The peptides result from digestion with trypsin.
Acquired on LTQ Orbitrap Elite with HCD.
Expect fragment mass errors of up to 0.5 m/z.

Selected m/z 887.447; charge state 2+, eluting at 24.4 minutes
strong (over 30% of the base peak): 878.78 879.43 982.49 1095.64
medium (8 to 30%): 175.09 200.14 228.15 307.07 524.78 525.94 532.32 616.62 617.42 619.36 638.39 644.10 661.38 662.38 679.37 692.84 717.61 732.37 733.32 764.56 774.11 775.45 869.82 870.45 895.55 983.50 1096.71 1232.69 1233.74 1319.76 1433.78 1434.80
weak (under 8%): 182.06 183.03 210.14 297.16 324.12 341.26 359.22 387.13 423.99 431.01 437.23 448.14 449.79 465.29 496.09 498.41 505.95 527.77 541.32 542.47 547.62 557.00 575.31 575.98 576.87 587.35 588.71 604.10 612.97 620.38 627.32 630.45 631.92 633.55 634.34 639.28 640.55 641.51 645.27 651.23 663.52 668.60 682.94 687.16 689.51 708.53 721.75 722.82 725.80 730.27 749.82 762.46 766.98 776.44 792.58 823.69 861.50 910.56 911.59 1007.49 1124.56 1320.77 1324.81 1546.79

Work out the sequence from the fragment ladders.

The precursor, m/z 887.447 with charge state 2+, has neutral mass 1772.879 Da.

y ladder, read from the C-terminal end, beginning with water plus a proton (19.018):
y1 175.09: +156.07 = R
y(n) 532.32: +357.23 = a gap, left open
y(n) 619.36: +87.04 = S
y(n) 732.37: +113.01 = L/I
y(n) 895.55: +163.18 = Y
y(n) 982.49: +86.94 = S
y(n) 1095.64: +113.15 = L/I
y(n) 1232.69: +137.05 = H
y(n) 1319.76: +87.07 = S
y(n) 1433.78: +114.02 = N
y(n) 1546.79: +113.01 = L/I
Remaining mass between the last y ion and MH+: 227.10 = a mass that would fit A + R, or K/Q + V, or L/I + N

The b ions, taken from the N-terminus, build up from a proton (1.007):
b2 228.15: +227.14 = a mass that would fit A + R, or K/Q + V, or L/I + N
b3 341.26: +113.11 = L/I
b5 542.47: +201.21 = a mass that would fit N + S
b6 679.37: +136.90 = H
b7 792.58: +113.21 = L/I

So far the sequence reads {227.14}LNSHLSYLS{357.23}R, with masses in place of the unread parts. Mass does not tell L from I, so L stands for either.

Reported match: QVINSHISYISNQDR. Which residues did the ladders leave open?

227.14: QV, 227.127 by calculation
357.23: NQD, 357.128 by calculation
Its calculated mass is 1772.881 Da, and the precursor gives 1772.879.

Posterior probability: 99%
Ions assigned: 175.09 is y1, 532.32 is y4, 619.36 is y5, 732.37 is y6, 895.55 is y7, 982.49 is y8, 1095.64 is y9, 1232.69 is y10, 1319.76 is y11, 1433.78 is y12, 717.61 is y12++, 1546.79 is y13, 774.11 is y13++, 228.15 is b2, 341.26 is b3, 542.47 is b5, 679.37 is b6, 792.58 is b7, 210.14 is b2-H2O, 437.23 is b4-H2O, 661.38 is b6-H2O, 662.38 is b6-NH3, 775.45 is b7-NH3, 861.50 is b8-H2O, 200.14 is a2, 764.56 is a7, 878.78 is parent-H2O++, 620.38 is y5 isotope, 663.52 is b6-NH3 isotope, 776.44 is b7-NH3 isotope, 983.50 is y8 isotope, 1096.71 is y9 isotope, 1233.74 is y10 isotope, 1320.77 is y11 isotope, 1434.80 is y12 isotope